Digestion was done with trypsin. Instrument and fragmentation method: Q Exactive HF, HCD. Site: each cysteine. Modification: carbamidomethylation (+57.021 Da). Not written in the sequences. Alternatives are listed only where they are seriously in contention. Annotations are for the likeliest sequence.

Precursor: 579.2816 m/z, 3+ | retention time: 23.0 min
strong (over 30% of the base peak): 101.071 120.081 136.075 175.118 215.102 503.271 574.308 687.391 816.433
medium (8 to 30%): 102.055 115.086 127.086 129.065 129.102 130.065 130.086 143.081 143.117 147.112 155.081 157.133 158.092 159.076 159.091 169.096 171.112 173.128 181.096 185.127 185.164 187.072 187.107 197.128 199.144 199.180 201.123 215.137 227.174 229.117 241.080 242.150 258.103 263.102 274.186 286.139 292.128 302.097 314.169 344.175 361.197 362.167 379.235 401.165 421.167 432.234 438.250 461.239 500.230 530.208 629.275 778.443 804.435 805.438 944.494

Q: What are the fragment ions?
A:
y1 +R: 175.118
y2 +W: 361.197
y3 +A: 432.234
y4 +A: 503.271
y5 +A: 574.308
y6 +L: 687.391
y7 +E: 816.433
y8 +Q: 944.494
b2 +VD: 215.102
b3 +A: 286.139
b4 +D: 401.165
b5 +V: 500.230
b6 +E: 629.275
y1-NH3: 158.092
a2: 187.107
int AA-CO: 115.086
int AA: 143.081
int LA-CO: 157.133
int DA-CO: 159.076
int LA: 185.127
int DA: 187.072
int VE-CO: 201.123
int VE: 229.117
int YQ: 292.128
int DAD: 302.097
int ELA: 314.169
int EYQ: 421.167
immonium Q: 101.071
immonium E: 102.055
immonium Y: 136.075
immonium W: 159.091

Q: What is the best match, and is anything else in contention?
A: VDADVEYQELAAAWR
Assignment confidence: confident

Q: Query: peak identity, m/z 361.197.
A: m/z 361.197: y2, the last 2 residues (WR), charge 1+.

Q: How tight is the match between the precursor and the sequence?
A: The calculated m/z comes out at 579.2810, for an error of +1.0 ppm.

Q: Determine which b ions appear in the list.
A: b2, b3, b4, b5 and b6.

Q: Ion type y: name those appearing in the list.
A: y1, y2, y3, y4, y5, y6, y7 and y8.